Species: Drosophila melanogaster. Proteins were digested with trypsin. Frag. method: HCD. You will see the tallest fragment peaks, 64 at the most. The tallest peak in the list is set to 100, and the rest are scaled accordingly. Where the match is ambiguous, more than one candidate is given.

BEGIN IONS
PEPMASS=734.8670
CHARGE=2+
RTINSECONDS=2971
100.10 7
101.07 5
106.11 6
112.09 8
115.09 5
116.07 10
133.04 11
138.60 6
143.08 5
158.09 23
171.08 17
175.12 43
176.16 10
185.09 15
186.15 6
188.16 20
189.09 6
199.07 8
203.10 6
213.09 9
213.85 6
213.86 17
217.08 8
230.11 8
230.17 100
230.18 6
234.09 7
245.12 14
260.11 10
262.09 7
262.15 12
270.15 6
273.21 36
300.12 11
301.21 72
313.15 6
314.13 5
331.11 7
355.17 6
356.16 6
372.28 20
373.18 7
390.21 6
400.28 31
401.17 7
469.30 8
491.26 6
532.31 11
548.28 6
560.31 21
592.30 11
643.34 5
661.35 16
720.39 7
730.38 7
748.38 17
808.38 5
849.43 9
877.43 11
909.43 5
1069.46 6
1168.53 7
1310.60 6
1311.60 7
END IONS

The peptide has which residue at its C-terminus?
Arginine [R].

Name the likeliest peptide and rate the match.
(tmt)-AVC(cam)TSETTQSR [secure, 99%]

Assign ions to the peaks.
ion	m/z
tag ion	230.17
b1+	301.21
y1+	175.12
a1+	273.21
b2+	400.28
y1-NH3+	158.09
b3+	560.31
a2+	372.28
internal TS-H2O	171.08
b5+	748.38
b4+	661.35
internal TT-H2O	185.09
y2-NH3+	245.12
y2+	262.15
y5+	592.30
b6+	877.43
a3+	532.31
C(cam) immonium	133.04
internal VC(cam)	260.11
a6+	849.43
internal TQ	230.11
internal SE-H2O	199.07
internal SE	217.08
R-NH3 immonium	112.09
internal C(cam)T-CO	234.09
y3-NH3+	373.18
y10+	1168.53
internal C(cam)T	262.09
a5+	720.39
b5-H2O+	730.38
internal TT	203.10
y9+	1069.46
internal TS	189.09
y4+	491.26
y3+	390.21
Q immonium	101.07
b4-H2O+	643.34
y8+	909.43
y7+	808.38

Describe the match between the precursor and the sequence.
Calculated m/z: 734.8668; error: +0.3 ppm.

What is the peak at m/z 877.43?
The peak at m/z 877.43 is the ion b6+, which here means the first 6 residues (AVCTSE), charge 1+.